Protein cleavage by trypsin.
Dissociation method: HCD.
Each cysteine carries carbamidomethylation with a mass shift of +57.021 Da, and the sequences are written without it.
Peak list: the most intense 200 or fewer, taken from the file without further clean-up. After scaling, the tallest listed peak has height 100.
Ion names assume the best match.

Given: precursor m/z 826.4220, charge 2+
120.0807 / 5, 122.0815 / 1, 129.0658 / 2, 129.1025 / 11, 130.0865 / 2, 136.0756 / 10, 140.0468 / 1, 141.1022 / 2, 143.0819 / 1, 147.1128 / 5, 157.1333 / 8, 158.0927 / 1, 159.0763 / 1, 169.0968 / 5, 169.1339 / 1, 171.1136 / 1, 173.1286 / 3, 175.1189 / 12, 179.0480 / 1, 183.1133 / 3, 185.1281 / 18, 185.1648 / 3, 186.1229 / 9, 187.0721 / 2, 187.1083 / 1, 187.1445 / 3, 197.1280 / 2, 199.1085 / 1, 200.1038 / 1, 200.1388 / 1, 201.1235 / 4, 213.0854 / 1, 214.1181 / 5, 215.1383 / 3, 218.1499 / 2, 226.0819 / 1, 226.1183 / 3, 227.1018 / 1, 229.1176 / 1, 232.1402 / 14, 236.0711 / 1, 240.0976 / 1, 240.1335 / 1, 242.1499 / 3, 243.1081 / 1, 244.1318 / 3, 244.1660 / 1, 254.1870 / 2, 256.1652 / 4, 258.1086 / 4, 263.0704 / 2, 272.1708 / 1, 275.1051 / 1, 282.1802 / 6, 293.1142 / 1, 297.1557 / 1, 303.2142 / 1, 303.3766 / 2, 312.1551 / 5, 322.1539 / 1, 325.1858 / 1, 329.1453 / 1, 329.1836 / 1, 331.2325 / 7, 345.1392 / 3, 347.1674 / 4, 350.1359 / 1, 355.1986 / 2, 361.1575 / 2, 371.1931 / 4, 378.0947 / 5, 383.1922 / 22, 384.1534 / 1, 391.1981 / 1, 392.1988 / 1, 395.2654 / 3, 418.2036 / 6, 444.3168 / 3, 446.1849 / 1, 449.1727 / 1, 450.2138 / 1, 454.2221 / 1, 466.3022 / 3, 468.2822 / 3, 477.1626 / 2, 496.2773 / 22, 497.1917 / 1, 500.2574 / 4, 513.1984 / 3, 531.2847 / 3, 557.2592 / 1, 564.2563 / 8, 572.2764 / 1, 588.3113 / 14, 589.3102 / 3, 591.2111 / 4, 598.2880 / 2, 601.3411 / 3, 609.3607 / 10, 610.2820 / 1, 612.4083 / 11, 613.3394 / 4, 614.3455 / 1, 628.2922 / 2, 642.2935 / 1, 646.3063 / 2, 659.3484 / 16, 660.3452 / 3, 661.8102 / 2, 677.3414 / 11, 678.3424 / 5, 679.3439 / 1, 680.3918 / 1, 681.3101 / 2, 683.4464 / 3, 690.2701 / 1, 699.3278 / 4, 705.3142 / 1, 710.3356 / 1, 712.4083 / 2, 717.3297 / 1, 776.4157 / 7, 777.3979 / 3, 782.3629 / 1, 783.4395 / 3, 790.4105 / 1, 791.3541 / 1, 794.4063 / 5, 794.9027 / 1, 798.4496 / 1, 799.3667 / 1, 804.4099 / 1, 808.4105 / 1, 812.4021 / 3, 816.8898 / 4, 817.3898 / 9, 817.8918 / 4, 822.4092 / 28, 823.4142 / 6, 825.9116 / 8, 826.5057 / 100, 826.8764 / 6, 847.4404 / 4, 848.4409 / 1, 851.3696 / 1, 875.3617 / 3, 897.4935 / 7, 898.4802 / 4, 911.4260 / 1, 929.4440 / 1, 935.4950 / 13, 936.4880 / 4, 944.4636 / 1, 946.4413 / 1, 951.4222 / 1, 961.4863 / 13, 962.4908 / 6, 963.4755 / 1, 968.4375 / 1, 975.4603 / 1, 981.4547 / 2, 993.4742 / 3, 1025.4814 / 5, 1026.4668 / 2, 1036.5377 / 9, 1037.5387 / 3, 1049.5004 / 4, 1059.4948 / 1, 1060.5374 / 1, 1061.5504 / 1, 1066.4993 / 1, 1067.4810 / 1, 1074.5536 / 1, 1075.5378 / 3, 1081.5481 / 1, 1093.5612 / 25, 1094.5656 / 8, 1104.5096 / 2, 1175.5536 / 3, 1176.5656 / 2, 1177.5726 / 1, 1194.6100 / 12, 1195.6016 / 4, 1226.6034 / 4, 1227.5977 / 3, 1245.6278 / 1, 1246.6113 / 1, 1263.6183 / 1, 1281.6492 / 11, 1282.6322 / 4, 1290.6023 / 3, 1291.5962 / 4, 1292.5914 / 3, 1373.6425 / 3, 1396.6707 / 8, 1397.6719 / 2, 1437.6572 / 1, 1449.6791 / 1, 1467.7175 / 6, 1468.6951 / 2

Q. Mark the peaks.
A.
mz,ion
822.41,y8
1093.56,y11
185.13,b2
659.35,y7
588.31,y6
232.14,y2
935.50,y9
1194.61,y12
175.12,y1
1281.65,y13
136.08,immonium Y
1036.54,y10
157.13,a2
1396.67,y14
1094.57,y11 isotope
823.41,y8 isotope
418.20,y4
1467.72,y15
371.19,b4
258.11,internal AAD
699.33,b8-H2O
256.17,b3
347.17,y3
215.14,internal TL
187.14,internal TL-CO
589.31,y6 isotope
1037.54,y10 isotope
242.15,internal AGL
531.28,y5
345.14,internal AADS
187.07,internal AD
197.13,internal TL-H2O
1397.67,y14 isotope
129.07,internal AG
598.29,b7-H2O
159.08,internal TG
143.08,internal AA
158.09,y1-NH3
171.11,internal GL

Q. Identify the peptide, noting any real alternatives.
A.
- IAADSTGTLYAGLADGR, probability 99%

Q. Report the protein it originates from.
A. Adipocyte plasma membrane-associated protein (APMAP, A0A2B4RKT6), residues 437 to 453.

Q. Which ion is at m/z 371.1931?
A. Peak m/z 371.1931 -> b4: the first 4 residues (IAAD), charge 1+.